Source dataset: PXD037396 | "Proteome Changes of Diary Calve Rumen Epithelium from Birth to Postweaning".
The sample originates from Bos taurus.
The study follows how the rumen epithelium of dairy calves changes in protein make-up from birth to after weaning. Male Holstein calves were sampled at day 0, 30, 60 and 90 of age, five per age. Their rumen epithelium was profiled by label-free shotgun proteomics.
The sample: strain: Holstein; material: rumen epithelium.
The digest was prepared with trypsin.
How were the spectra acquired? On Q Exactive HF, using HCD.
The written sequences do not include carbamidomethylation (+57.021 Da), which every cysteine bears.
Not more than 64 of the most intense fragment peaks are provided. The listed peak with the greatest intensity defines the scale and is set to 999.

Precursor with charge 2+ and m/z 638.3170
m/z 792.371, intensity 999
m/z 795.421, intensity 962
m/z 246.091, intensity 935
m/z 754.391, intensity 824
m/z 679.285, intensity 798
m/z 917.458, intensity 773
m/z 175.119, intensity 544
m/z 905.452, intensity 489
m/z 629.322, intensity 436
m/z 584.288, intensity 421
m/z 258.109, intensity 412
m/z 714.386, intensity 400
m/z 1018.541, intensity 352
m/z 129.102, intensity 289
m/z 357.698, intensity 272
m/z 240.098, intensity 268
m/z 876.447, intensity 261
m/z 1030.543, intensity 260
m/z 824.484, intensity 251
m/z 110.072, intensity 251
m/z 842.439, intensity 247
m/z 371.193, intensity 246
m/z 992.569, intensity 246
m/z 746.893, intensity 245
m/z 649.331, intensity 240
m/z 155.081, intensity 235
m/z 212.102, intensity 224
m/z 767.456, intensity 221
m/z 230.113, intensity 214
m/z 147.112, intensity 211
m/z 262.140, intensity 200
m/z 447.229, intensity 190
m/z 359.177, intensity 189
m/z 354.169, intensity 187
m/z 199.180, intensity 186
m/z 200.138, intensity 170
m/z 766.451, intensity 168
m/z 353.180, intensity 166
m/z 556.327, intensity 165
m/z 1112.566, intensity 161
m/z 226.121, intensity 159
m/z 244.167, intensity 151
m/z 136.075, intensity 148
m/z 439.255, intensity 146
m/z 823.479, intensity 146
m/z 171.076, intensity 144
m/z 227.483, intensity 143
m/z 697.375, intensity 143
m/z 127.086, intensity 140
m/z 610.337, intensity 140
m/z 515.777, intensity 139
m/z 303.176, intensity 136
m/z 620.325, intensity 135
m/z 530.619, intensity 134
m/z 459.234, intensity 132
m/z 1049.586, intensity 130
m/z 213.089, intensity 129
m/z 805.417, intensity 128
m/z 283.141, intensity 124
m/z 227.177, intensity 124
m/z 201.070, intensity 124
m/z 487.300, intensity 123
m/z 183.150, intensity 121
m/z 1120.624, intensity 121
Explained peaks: immonium H 110.072, immonium Y 136.075, y1 175.119, b2 246.091, y2 303.176, b3 359.177, y4 447.229, y8^2 459.234, y9^2 515.777, y5 584.288, y6 697.375, y7 754.391, y8 917.458, y9 1030.543
Putative IDs:
1. MNLYGLHSGQR | 0.99
Mods: none
Formula: C54H86N18O16S
Precursor mass error: +0.4 ppm
Explained intensity: 29%
Backbone bonds with an ion: 8 of 10
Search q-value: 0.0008
Observed mass: 1274.619 Da